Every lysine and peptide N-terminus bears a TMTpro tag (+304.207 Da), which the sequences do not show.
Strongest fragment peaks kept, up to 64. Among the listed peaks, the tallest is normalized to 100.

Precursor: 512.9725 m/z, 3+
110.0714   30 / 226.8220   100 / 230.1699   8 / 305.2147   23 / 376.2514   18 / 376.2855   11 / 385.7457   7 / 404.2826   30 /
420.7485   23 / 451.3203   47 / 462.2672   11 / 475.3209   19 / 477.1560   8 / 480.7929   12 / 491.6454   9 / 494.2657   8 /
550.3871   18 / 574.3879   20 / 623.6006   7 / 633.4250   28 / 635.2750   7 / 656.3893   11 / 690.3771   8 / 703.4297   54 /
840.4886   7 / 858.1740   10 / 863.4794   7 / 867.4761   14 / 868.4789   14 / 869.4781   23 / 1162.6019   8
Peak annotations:
H immonium: 110.07
intact tag: 305.21
b1: 376.25
b5²⁺: 420.75
y1: 451.32
b2: 475.32
b6²⁺: 494.27
y2: 550.39
b3: 574.39
y3-CH4SO: 633.43
b4: 703.43
b5: 840.49
Peptide call: AVVEHM[Oxidation]VK - firm, 99%
Formula: C56[13C]14H119N13[15N]4O18S | Mass error: -2.2 ppm | Explained intensity: 49% | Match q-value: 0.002

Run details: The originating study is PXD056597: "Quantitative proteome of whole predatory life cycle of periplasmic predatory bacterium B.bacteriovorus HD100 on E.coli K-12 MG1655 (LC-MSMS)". Source organism: Bdellovibrio bacteriovorus HD100. Enzymatic digestion was performed using trypsin. The mass spectrometer was Orbitrap Fusion Lumos.